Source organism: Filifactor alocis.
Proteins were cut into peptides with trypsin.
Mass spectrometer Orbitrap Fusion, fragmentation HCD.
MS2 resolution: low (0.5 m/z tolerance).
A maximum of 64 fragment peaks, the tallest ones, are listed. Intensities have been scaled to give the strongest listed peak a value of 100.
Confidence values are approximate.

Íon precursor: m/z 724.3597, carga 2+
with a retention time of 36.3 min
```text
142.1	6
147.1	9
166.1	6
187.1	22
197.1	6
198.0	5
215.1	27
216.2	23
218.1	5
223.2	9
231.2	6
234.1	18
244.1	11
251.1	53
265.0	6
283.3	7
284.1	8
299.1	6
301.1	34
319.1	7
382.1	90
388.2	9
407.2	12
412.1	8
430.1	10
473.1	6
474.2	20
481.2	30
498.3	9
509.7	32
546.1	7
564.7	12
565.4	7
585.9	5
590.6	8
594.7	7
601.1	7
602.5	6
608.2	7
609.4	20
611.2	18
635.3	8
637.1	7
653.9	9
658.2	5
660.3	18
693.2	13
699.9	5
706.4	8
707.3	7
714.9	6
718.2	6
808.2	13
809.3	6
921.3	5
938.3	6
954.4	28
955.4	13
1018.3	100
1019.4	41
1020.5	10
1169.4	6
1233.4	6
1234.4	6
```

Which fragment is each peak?
147.1 [y1+], 301.1 [y3+], 388.2 [y4+], 546.1 [y6+], 693.2 [y7+], 808.2 [y8+], 921.3 [y9+], 1018.3 [y10+], 509.7 [y10++], 1233.4 [y12+], 215.1 [b2+], 430.1 [b4+], 564.7 [y11-H2O++], 197.1 [b2-H2O+], 412.1 [b4-H2O+], 187.1 [a2+], 809.3 [y8+ 13C], 1019.4 [y10+ 13C], 1234.4 [y12+ 13C]

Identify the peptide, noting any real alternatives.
{"ITSQPIDM[+15.9949]SASPGK": "firm"}

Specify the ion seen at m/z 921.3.
m/z 921.3 is labelled y9+, which refers to the last 9 residues (IDMSASPGK), charge 1+.